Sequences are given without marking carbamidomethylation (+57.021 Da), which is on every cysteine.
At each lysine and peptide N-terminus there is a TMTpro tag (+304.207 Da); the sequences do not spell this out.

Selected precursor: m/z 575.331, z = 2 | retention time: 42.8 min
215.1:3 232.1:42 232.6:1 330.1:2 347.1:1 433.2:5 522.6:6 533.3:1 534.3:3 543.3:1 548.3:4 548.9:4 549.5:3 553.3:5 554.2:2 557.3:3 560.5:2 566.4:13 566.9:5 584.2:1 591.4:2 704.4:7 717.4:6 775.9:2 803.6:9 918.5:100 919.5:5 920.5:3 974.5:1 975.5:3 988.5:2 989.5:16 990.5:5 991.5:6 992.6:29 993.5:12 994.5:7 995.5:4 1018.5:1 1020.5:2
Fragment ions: y2-NH3 = 215.1, y2 = 232.1, b1 = 433.2, b2 = 534.3, p-H2O(2+) = 566.4, b3 = 591.4, b4 = 704.4, y7 = 717.4, b5 = 803.6, b6 = 918.5, b6 isotope = 919.5, b7 = 975.5
Best hit: QTGLVDGR
P(correct): 99%
Other contenders: none in contention
Formula: C42[13C]7H85N13[15N]2O16 | Bonds covered: 7 of 7 | Source protein: Probable cell division protein WhiA (whiA, A0A291Q574) | Species: Streptomyces formicae | Precursor neutral mass: 1148.647 Da

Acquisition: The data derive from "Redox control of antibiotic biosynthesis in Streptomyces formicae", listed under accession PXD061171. Organism: Streptomyces formicae. Experimental condition: material: whole-cell biomass; medium: SFM agar; time: 5 days growth. The peptides come from proteins digested with trypsin. MS2 spectra: CID, acquired on Orbitrap Eclipse. The fragment scans are low resolution (about ±0.5 m/z).